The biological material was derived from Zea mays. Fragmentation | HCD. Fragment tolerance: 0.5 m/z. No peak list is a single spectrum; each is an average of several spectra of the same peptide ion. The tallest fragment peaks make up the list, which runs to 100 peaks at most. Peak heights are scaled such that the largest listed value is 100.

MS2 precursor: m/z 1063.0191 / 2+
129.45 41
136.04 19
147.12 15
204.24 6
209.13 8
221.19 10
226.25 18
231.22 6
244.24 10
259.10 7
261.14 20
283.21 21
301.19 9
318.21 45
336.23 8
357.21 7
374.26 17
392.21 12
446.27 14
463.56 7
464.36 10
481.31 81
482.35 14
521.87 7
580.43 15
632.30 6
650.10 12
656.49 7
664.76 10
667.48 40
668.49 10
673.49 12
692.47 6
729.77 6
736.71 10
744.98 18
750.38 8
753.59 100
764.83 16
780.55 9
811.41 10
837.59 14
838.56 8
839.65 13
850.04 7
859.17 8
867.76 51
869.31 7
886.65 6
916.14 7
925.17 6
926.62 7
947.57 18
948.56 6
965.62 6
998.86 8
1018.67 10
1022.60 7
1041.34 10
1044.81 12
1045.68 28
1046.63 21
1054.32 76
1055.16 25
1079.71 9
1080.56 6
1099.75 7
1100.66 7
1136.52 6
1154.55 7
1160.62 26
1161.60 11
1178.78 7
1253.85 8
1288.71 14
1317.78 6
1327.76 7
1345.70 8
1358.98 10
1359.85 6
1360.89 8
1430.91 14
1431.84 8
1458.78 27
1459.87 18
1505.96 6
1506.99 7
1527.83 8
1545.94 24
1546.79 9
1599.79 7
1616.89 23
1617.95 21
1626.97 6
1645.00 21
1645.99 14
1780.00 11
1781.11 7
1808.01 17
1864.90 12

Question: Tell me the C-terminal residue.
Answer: That is lysine (K).

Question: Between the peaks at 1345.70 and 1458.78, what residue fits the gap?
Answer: The interval measures 113.08 and matches leucine or isoleucine (L/I), residue mass 113.08.

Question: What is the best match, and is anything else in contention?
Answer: EFDLDGNRVNQGLSVYGNK, 99%

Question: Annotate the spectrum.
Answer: 753.59 [y14++], 481.31 [y4+], 1054.32 [prec-H2O++], 867.76 [y16++], 318.21 [y3+], 667.48 [y6+], 1458.78 [b13+], 1160.62 [b10+], 1545.94 [b14+], 1616.89 [a15+], 1046.63 [b9+], 1645.00 [b15+], 261.14 [y2+], 947.57 [b8+], 1459.87 [b13+ 13C], 374.26 [b3-H2O+], 1808.01 [b16+], 147.12 [y1+], 580.43 [y5+], 1645.99 [b15+ 13C], 1430.91 [y13-H2O+], 482.35 [y4+ 13C], 1288.71 [b11+], 837.59 [y8+], 392.21 [b3+], 1864.90 [b17+], 673.49 [b12++], 1780.00 [a16+], 1161.60 [b10+ 13C], 244.24 [y2-NH3+], 464.36 [y4-NH3+], 668.49 [y6+ 13C], 301.19 [y3-NH3+], 1079.71 [y10+], 780.55 [y7+], 1546.79 [b14+ 13C], 838.56 [y8+ 13C], 998.86 [y18++], 1527.83 [b14-H2O+], 1345.70 [b12+], 259.10 [b2-H2O+], 1327.76 [b12-H2O+], 1178.78 [y11+], 916.14 [y17-H2O++], 1506.99 [y14+ 13C], 1626.97 [b15-H2O+], 965.62 [y9+], 1505.96 [y14+], 1080.56 [y10+ 13C], 925.17 [y17++]

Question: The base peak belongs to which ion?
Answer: At m/z 753.59 the ion is y14++, which denotes the last 14 residues (GNRVNQGLSVYGNK), charge 2+.

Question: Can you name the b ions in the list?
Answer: b3, b8, b9, b10, b11, b12, b13, b14, b15, b16 and b17.